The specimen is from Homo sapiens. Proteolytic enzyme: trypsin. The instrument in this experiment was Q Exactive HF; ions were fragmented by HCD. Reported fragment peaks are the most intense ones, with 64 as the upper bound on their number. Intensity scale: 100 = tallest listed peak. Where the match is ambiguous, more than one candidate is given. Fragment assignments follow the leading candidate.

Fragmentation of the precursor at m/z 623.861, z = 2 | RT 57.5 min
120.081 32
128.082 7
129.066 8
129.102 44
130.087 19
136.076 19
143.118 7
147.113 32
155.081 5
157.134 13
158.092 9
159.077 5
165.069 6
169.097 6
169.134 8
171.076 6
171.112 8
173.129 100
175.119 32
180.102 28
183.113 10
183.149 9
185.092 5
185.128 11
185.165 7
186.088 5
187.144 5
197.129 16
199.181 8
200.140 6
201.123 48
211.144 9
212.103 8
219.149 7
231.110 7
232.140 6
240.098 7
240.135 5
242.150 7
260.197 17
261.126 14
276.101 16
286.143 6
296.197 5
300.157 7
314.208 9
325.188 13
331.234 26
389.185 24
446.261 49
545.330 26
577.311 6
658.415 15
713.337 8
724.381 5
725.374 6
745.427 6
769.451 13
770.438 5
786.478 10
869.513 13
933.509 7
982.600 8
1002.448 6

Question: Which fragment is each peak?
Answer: y1-H2O (129.102), y1-NH3 (130.087), y1 (147.113), int(AL-CO) (157.134), a2 (173.129), b2-H2O (183.113), int(AL) (185.128), b2 (201.123), int(QI) (242.150), y2 (260.197), int(IM[+15.9949]) (261.126), int(M[+15.9949]Q) (276.101), b3-H2O (296.197), int(N[+0.9840]AL) (300.157), b3 (314.208), y3 (331.234), int(IM[+15.9949]Q) (389.185), y4 (446.261), y5 (545.330), y6 (658.415), y7-NH3 (769.451), y7 (786.478), y8-CH4SO (869.513), y8 (933.509), y9-CH4SO (982.600)

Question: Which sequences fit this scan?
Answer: SIIM[+15.9949]QIVN[+0.9840]ALK (99%)